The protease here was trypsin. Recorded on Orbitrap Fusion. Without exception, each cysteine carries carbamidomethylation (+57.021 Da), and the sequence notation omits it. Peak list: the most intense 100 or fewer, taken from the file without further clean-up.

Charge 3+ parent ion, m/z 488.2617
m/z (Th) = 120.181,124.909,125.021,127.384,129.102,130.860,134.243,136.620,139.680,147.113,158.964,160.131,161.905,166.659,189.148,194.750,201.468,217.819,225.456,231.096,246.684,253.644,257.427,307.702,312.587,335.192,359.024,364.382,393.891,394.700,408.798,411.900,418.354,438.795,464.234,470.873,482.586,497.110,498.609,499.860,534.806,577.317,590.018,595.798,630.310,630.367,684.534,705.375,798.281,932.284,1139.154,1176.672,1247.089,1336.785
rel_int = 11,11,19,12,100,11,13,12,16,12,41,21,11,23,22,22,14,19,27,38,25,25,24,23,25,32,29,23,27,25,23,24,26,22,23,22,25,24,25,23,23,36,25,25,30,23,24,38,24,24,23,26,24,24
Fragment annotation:
- y1+ +K, 147.113
- y3+ +ST, 335.192
- y4+ +E, 464.234
- y5+ +L, 577.317
- y6+ +Q, 705.375
- b6+, 630.310
- y1-H2O+, 129.102
- p-NH3+++, 482.586
Peptide matches:
1. KTEEAAKQLESTK - 0.90
Modifications: none; Formula: C61H107N17O24; Calculated monoisotopic mass: 1461.7675 Da; Intensity explained: 22%; Bonds covered: 6 of 12; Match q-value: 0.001; Neutral mass: 1461.763 Da; Residues whose order the peaks leave open: K1-A6, S11-T12